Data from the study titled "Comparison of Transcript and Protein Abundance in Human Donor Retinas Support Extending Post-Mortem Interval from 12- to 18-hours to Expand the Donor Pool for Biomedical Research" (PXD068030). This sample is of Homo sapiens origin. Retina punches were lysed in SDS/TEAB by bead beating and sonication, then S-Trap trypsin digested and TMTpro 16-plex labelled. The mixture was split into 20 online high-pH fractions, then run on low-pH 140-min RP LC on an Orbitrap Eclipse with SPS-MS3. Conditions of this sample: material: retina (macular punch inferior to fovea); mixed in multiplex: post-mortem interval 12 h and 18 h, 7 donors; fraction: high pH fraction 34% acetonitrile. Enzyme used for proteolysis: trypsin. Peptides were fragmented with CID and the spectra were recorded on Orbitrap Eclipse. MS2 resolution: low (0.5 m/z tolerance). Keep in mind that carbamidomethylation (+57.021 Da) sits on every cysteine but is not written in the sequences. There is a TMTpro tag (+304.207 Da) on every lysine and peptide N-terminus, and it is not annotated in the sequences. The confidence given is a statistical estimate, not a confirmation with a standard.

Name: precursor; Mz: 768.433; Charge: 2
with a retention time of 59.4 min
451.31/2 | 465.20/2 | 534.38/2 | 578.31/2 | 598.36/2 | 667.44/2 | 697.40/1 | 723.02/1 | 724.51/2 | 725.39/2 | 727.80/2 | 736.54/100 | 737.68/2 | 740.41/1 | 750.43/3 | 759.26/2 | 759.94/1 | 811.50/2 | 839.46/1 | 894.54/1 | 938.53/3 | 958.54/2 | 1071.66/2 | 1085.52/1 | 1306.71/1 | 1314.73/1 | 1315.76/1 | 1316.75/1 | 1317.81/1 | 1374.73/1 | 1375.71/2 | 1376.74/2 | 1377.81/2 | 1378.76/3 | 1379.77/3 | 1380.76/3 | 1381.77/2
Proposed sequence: CIFNVM(+15.99)K
ID confidence: 90%
Modified residues: oxidation on M6
Theoretical neutral mass: 1534.8497 Da
Backbone bonds with an ion: 5 of 6
Organism: Homo sapiens
Stretches of unproven order: C1-I2
Assigned peaks:
451.31/2 y1 | 465.20/2 ? | 534.38/2 ? | 578.31/2 b2 | 598.36/2 y2 | 667.44/2 ? | 697.40/1 ? | 723.02/1 ? | 724.51/2 ? | 725.39/2 b3 | 727.80/2 ? | 736.54/100 ? | 737.68/2 ? | 740.41/1 ? | 750.43/3 ? | 759.26/2 ? | 759.94/1 ? | 811.50/2 ? | 839.46/1 b4 | 894.54/1 ? | 938.53/3 b5 | 958.54/2 ? | 1071.66/2 ? | 1085.52/1 b6 | 1306.71/1 ? | 1314.73/1 ? | 1315.76/1 ? | 1316.75/1 ? | 1317.81/1 ? | 1374.73/1 ? | 1375.71/2 ? | 1376.74/2 ? | 1377.81/2 ? | 1378.76/3 ? | 1379.77/3 ? | 1380.76/3 ? | 1381.77/2 ?